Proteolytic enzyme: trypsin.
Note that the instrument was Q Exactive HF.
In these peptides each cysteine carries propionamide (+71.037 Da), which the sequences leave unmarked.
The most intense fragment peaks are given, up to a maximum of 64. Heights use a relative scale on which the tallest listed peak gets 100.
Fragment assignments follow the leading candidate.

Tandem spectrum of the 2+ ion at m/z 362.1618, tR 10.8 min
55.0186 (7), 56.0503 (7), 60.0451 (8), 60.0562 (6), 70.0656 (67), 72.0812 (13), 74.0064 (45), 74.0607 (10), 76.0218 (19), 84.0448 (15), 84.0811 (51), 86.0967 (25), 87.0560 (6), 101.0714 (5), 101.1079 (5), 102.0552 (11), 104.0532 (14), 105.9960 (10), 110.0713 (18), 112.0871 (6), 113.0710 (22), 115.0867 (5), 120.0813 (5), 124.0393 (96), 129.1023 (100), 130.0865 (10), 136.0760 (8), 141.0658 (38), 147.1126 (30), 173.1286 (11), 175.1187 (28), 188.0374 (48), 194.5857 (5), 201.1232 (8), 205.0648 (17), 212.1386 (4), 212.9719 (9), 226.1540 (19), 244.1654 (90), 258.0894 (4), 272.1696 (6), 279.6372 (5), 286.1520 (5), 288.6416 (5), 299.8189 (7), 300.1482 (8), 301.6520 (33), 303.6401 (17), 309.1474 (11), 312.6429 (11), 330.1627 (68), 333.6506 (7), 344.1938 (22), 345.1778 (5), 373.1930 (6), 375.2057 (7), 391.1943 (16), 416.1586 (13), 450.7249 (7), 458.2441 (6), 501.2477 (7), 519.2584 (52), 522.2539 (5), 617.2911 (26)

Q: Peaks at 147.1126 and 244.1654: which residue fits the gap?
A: Gap of 97.0528 observed, consistent with residue mass 97.0528 for proline (P).

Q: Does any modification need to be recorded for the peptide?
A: Yes, the following: oxidation on M2.

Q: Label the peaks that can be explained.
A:
ion	m/z
y1-H2O	129.1023
y2	244.1654
prec-CH4SO(2+)	330.1627
P immonium	70.0656
y5	519.2584
K-NH3 immonium	84.0811
b2-CH4SO	141.0658
y6-CH4SO(2+)	301.6520
y1	147.1126
y2-H2O	226.1540
b2	205.0648
M immonium	104.0532
b5-CH4SO	416.1586
y1-NH3	130.0865
S immonium	60.0451
y3	375.2057
y6(2+)	333.6506
y5-H2O	501.2477
K immonium	101.1079

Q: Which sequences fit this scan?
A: GM[Oxidation]GSMPK
Confidence: 0.99
Next best: nothing close

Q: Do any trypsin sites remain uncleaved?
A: Zero.

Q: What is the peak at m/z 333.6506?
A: Peak m/z 333.6506 -> y6(2+): the last 6 residues (MGSMPK), charge 2+.

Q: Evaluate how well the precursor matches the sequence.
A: Computed m/z 362.1618, giving -0.1 ppm error.

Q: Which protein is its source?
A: Coronin (CORO1B, H7BWW0), residues 317 to 323.